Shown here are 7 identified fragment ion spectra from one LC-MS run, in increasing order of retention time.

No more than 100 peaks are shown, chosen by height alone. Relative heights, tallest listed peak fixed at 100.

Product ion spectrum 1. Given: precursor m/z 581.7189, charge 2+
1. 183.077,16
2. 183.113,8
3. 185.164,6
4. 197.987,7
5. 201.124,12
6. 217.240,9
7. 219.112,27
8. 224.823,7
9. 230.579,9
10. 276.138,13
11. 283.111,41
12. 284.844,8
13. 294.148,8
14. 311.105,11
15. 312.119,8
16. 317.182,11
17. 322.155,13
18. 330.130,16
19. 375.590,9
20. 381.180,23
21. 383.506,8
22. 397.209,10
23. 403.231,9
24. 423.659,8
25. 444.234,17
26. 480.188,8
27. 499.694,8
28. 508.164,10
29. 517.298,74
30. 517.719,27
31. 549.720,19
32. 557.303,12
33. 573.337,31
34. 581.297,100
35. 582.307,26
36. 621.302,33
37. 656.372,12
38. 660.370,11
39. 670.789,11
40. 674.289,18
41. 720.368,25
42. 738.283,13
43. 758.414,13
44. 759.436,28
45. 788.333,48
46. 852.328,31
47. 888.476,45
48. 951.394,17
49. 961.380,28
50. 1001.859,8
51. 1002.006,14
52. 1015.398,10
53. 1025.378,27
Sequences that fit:
  M(+15.99)YNDDWM(+15.99)R	fairly confident
Calculated monoisotopic mass: 1161.4219 Da
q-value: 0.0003
Organism: Chlorobaculum tepidum
Fragment matches: a2 (283.11), b2 (311.11), y2 (322.16), y3-CH4SO (444.23), y7-NH3 2+ (499.69), parent-CH4SO 2+ (549.72), y5-CH4SO (674.29), y5 (738.28), y6-CH4SO (788.33), y6 (852.33), y7-CH4SO (951.39), y7 (1015.40)
Probably co-isolated: EAEIVAM(+15.99)AGQK/2 at m/z 581.79, with b3 (330.13), y4 (403.23), y6 (621.30), y7 (720.37)

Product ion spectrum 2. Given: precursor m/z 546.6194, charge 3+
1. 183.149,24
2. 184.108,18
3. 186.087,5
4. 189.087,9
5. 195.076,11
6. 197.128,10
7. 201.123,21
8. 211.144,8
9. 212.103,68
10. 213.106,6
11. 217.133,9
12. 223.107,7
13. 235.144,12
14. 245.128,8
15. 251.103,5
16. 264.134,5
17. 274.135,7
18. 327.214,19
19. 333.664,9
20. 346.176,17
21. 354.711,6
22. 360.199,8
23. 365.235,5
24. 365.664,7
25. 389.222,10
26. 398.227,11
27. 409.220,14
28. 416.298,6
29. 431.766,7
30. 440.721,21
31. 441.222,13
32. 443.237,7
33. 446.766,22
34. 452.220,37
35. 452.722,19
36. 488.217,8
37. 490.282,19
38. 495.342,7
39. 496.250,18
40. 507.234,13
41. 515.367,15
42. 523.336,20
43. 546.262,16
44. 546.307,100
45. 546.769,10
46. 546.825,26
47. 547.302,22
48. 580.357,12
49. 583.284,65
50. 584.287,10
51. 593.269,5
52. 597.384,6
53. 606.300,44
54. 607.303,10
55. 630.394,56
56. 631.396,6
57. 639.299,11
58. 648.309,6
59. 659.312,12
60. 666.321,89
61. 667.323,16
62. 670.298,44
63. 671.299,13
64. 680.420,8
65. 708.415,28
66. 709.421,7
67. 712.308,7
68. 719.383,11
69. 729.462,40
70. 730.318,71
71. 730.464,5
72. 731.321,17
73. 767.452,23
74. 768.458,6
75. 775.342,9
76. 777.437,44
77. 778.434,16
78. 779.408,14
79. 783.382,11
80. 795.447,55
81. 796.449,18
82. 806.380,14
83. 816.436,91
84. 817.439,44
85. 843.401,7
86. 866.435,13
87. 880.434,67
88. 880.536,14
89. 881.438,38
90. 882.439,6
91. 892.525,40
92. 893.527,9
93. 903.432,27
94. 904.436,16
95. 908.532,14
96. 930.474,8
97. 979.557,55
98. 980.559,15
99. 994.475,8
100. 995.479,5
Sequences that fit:
  GLRPVGQSIM(+15.99)SSSFR	confident
Calculated monoisotopic mass: 1636.8355 Da
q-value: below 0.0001
Organism: Chlorobaculum tepidum
Fragment matches: b3 (327.21), y6-CH4SO 2+ (333.66), b7 2+ (354.71), y6 2+ (365.66), b8-H2O 2+ (389.22), b8 2+ (398.23), y3 (409.22), a5 (495.34), y4 (496.25), b5 (523.34), b6 (580.36), y5 (583.28), y5 isotope (584.29), y6-CH4SO (666.32), y6-CH4SO isotope (667.32), a7 (680.42), b7 (708.42), b7 isotope (709.42), y6-H2O (712.31), y6 (730.32), y6 isotope (731.32), a8 (767.45), a8 isotope (768.46), b8-H2O (777.44), b8-H2O isotope (778.43), y7-CH4SO (779.41), b8 (795.45), b8 isotope (796.45), y7 (843.40), y8-CH4SO (866.44), a9 (880.54), b9 (908.53)

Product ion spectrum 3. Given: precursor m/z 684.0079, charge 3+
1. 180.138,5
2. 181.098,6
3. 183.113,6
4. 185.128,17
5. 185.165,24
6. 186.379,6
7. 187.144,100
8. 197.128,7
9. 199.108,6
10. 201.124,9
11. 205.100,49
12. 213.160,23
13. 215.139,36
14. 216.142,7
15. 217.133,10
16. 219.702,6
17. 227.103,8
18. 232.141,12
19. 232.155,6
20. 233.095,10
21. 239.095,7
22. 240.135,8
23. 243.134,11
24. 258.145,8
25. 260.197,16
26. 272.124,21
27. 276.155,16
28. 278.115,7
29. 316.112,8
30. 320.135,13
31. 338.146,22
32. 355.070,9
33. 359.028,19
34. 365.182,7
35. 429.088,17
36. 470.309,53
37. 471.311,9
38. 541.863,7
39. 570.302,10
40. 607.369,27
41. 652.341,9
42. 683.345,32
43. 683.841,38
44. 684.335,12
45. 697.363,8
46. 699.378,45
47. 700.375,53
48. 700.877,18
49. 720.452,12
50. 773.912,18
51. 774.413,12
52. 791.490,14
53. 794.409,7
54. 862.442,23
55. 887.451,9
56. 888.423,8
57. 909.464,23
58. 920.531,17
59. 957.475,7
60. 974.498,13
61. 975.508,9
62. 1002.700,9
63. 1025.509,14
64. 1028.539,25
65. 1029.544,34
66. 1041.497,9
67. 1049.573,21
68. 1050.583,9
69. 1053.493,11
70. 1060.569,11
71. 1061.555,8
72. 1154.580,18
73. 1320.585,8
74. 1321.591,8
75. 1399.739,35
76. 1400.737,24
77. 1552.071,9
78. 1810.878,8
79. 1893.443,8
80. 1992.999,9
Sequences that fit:
  TMGDVFPELEKQQATVEK	fairly confident
Calculated monoisotopic mass: 2049.0089 Da
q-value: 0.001
Organism: Chlorobaculum tepidum
Fragment matches: a2 (205.10), b2 (233.10), y2-H2O (258.15), y2 (276.16), y12 2+ (700.38), y12 2+ isotope (700.88), y13 2+ (773.91), y13 2+ isotope (774.41), y16 2+ (909.46), parent 2+ (1025.51), y9 (1060.57), y12 (1399.74), y12 isotope (1400.74)

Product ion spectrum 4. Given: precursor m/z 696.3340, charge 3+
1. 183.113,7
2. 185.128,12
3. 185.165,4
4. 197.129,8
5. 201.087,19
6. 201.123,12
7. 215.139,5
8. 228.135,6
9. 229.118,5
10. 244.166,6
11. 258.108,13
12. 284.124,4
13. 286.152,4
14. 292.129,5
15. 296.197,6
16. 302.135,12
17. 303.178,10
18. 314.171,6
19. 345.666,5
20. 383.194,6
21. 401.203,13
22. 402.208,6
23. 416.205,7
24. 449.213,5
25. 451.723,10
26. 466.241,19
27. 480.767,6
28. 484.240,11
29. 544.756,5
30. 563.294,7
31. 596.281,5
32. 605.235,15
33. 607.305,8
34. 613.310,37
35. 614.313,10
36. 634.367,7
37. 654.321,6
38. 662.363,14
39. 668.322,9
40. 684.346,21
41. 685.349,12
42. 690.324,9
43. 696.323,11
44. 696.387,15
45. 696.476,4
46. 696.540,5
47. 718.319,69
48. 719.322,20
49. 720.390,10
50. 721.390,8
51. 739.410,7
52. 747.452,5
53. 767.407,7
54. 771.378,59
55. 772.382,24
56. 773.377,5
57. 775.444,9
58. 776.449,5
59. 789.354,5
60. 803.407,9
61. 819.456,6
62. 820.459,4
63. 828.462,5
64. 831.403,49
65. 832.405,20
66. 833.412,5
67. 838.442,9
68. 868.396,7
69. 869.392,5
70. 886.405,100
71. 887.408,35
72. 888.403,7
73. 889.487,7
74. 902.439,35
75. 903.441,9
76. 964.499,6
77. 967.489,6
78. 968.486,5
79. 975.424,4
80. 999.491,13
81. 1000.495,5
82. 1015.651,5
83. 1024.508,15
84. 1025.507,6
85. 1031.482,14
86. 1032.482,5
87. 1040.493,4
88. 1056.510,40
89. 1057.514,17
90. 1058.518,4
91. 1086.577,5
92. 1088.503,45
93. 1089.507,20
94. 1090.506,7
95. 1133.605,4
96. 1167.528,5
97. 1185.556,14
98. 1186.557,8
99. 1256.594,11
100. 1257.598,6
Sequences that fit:
  M(+15.99)DRDAILAEGIDSAFYQR	confident
Calculated monoisotopic mass: 2085.9790 Da
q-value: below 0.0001
Organism: Chlorobaculum tepidum
Fragment matches: int AI (185.13), int AE (201.09), int ID-CO (201.12), int ID (229.12), int AEG (258.11), y2-NH3 (286.15), int YQ (292.13), y2 (303.18), int LAE (314.17), b7 2+ (416.21), y3-NH3 (449.21), b8 2+ (451.72), y3 (466.24), b10 2+ (544.76), y4-NH3 (596.28), b5 (605.24), y4 (613.31), y4 isotope (614.31), b6-CH4SO (654.32), y5 (684.35), y5 isotope (685.35), parent-H2O 3+ (690.32), b6 (718.32), b6 isotope (719.32), b7-CH4SO (767.41), y6 (771.38), y6 isotope (772.38), a7 (803.41), b7 (831.40), b7 isotope (832.41), b7 2nd isotope (833.41), b8-CH4SO (838.44), y7-H2O (868.40), y7-H2O isotope (869.39), y7 (886.41), y7 isotope (887.41), b8 (902.44), b8 isotope (903.44), b9-CH4SO (967.49), b9-CH4SO isotope (968.49), y8 (999.49), y8 isotope (1000.50), b10-CH4SO (1024.51), b10-CH4SO isotope (1025.51), b9 (1031.48), b9 isotope (1032.48), y9 (1056.51), y9 isotope (1057.51), y9 2nd isotope (1058.52), b10 (1088.50), b10 isotope (1089.51), b10 2nd isotope (1090.51), y10 (1185.56), y10 isotope (1186.56), y11 (1256.59), y11 isotope (1257.60)

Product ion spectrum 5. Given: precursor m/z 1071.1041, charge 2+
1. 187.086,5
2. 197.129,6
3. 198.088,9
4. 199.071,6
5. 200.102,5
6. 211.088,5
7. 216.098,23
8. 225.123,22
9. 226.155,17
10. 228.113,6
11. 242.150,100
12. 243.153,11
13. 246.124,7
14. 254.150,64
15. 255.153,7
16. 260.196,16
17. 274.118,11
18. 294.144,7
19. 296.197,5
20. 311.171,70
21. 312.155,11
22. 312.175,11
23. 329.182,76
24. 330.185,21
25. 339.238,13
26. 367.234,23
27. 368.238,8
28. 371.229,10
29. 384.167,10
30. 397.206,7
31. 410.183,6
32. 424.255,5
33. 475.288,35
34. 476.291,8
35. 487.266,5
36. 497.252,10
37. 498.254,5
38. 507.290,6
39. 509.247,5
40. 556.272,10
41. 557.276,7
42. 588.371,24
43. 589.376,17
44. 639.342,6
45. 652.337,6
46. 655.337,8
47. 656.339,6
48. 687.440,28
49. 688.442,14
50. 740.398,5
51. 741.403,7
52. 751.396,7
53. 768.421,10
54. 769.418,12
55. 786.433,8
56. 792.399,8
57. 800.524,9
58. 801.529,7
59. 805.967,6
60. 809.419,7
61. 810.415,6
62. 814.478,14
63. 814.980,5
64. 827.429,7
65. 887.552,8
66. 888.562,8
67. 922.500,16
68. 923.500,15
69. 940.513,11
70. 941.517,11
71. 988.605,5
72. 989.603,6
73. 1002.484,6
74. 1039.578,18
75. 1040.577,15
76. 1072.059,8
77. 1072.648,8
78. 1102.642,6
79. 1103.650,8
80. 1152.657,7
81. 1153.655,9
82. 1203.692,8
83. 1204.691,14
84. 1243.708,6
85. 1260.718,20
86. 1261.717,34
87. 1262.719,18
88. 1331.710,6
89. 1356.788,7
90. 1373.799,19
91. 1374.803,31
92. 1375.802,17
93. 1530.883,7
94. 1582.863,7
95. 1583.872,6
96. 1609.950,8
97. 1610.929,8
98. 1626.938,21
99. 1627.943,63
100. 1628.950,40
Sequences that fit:
  IQSWPGVLGTNTSIVLSQLK	confident
Calculated monoisotopic mass: 2140.1892 Da
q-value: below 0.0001
Organism: Chlorobaculum tepidum
Fragment matches: int QS-H2O (198.09), int QS (216.10), b2-NH3 (225.12), b2 (242.15), b2 isotope (243.15), int SW-CO (246.12), int PGV (254.15), int PGV isotope (255.15), y2 (260.20), int SW (274.12), b3-H2O (311.17), b3-NH3 (312.16), b3-H2O isotope (312.18), b3 (329.18), b3 isotope (330.19), int PGVL (367.23), int PGVL isotope (368.24), y3-NH3 (371.23), int PGVLG (424.26), y4 (475.29), y4 isotope (476.29), b4-H2O (497.25), b4-H2O isotope (498.25), y5 (588.37), y5 isotope (589.38), y6 (687.44), y6 isotope (688.44), y7 (800.52), y7 isotope (801.53), y8 (887.55), y8 isotope (888.56), y18-H2O 2+ (941.52), y9 (988.61), y9 isotope (989.60), y10 (1102.64), y10 isotope (1103.65), y11 (1203.69), y12 (1260.72), y13 (1373.80), y13 isotope (1374.80), y13 2nd isotope (1375.80), y16 (1626.94)

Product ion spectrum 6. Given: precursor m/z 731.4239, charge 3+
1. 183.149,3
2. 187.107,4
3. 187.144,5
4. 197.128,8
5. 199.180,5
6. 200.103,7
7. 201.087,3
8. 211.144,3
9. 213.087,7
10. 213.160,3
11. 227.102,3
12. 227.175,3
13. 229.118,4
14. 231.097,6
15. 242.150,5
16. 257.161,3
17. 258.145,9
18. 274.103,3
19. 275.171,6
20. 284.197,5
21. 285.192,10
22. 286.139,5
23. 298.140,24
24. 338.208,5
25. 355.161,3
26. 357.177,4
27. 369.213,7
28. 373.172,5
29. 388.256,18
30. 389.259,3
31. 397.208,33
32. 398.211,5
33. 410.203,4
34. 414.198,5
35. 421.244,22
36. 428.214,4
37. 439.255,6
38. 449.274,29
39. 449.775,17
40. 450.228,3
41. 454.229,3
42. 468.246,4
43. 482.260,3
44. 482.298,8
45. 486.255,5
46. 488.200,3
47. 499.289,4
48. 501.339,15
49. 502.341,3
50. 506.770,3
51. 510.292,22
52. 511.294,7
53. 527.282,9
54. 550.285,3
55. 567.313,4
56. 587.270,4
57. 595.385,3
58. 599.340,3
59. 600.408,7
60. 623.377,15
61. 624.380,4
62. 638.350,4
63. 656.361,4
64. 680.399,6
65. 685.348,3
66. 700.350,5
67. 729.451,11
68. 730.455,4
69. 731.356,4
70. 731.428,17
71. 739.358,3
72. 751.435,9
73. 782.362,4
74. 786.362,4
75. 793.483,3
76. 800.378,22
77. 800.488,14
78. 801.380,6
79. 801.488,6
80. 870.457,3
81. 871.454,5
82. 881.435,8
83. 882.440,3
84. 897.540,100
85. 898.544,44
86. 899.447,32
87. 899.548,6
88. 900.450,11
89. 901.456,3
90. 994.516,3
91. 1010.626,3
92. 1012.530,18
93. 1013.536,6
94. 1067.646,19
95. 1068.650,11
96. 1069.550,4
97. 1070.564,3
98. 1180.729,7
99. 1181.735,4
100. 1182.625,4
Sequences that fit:
  AAGIDVSADVIIGIPAEVILQK	confident
Calculated monoisotopic mass: 2191.2464 Da
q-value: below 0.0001
Organism: Chlorobaculum tepidum
Fragment matches: int IP-CO (183.15), int VS (187.11), int II-CO (199.18), b3 (200.10), int AE (201.09), int IP (211.14), int VI (213.16), int II (227.18), int ID (229.12), int LQ (242.15), y2-H2O (257.16), y2-NH3 (258.15), int SAD (274.10), y2 (275.17), int IIG (284.20), int GID (286.14), int PAE (298.14), int AGID (357.18), int DVSA (373.17), y3 (388.26), y3 isotope (389.26), int PAEV (397.21), int PAEV isotope (398.21), b5-H2O (410.20), b5 (428.21), y8 2+ (449.27), y8 2+ isotope (449.78), a6 (499.29), y4 (501.34), y4 isotope (502.34), int PAEVI (510.29), int PAEVI isotope (511.29), b6 (527.28), y5 (600.41), int PAEVIL (623.38), int PAEVIL isotope (624.38), b8 (685.35), y6 (729.45), y6 isotope (730.46), b9-H2O (782.36), b9 (800.38), y7 (800.49), b9 isotope (801.38), y7 isotope (801.49), a10 (871.45), b10-H2O (881.44), b10-H2O isotope (882.44), y8 (897.54), y8 isotope (898.54), b10 (899.45), y8 2nd isotope (899.55), b10 isotope (900.45), b10 2nd isotope (901.46), b11-H2O (994.52), y9 (1010.63), b11 (1012.53), b11 isotope (1013.54), y10 (1067.65), y10 isotope (1068.65), y11 (1180.73), y11 isotope (1181.74)

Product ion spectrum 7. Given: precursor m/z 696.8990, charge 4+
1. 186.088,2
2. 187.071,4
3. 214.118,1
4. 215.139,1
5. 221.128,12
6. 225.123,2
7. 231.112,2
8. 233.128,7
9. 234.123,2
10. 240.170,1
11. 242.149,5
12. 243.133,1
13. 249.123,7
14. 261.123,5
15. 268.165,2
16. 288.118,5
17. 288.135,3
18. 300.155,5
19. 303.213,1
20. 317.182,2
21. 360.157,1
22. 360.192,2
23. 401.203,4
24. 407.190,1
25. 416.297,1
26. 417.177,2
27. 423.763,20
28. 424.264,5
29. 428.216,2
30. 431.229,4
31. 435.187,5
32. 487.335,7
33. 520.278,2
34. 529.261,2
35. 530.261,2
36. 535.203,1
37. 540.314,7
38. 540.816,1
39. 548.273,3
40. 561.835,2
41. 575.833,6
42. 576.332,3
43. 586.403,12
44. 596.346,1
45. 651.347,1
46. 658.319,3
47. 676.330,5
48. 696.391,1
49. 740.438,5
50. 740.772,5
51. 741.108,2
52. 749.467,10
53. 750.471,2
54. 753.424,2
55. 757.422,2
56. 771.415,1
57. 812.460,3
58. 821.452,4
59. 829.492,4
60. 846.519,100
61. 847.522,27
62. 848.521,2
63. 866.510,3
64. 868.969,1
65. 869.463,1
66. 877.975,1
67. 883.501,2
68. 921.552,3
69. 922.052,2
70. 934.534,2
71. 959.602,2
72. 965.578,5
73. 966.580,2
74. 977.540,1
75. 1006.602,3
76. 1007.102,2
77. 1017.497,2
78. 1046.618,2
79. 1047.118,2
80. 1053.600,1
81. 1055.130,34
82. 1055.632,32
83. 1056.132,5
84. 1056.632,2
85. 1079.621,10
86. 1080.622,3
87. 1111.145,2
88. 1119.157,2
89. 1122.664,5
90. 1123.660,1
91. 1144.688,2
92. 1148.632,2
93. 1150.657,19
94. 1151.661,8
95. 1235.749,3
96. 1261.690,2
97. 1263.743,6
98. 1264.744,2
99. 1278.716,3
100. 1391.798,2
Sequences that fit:
  FTGELQPGITLRDLVNAIPYVAIKR	confident
Calculated monoisotopic mass: 2783.5698 Da
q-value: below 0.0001
Organism: Chlorobaculum tepidum
Fragment matches: int NA (186.09), int GE (187.07), int VN (214.12), int IT (215.14), a2 (221.13), int EL-H2O (225.12), b2-H2O (231.11), int PY-CO (233.13), int LQ (242.15), int EL (243.13), b2 (249.12), int PY (261.12), int PGI (268.17), int TGE (288.12), b3-H2O (288.14), int GEL (300.16), y2 (303.21), int PYV (360.19), int TGEL (401.20), a4 (407.19), y3 (416.30), b4-H2O (417.18), y7 2+ (423.76), y7 2+ isotope (424.26), int GELQ (428.22), int PYVA (431.23), b4 (435.19), y4 (487.34), a5 (520.28), b5 (548.27), y5 (586.40), b6-H2O (658.32), b6 (676.33), y6 (749.47), y6 isotope (750.47), b14 2+ (771.42), y7-NH3 (829.49), y7 (846.52), y7 isotope (847.52), y7 2nd isotope (848.52), b16-H2O 2+ (868.97), b16 2+ (877.98), y16 2+ (921.55), y16 2+ isotope (922.05), y8 (959.60), y18 2+ (1006.60), y18 2+ isotope (1007.10), y19-NH3 2+ (1046.62), y19-NH3 2+ isotope (1047.12), y19 2+ (1055.13), y19 2+ isotope (1055.63), y19 2+ 2nd isotope (1056.13), y19 2+ 3rd isotope (1056.63), y20 2+ (1119.16), y10 (1144.69)
Probably co-isolated: IMDVLAVFESIR/2 at m/z 696.89, with b3 (360.16), y5 (651.35), y7 (821.45), y8 (934.53), y10 (1148.63)

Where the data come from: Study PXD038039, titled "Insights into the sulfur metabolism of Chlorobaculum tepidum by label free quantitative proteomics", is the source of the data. Source species: Chlorobaculum tepidum TLS. The sample: material: whole cell lysate; time: 40 hours post incubation. Cleaved with trypsin. The data were collected using HCD fragmentation.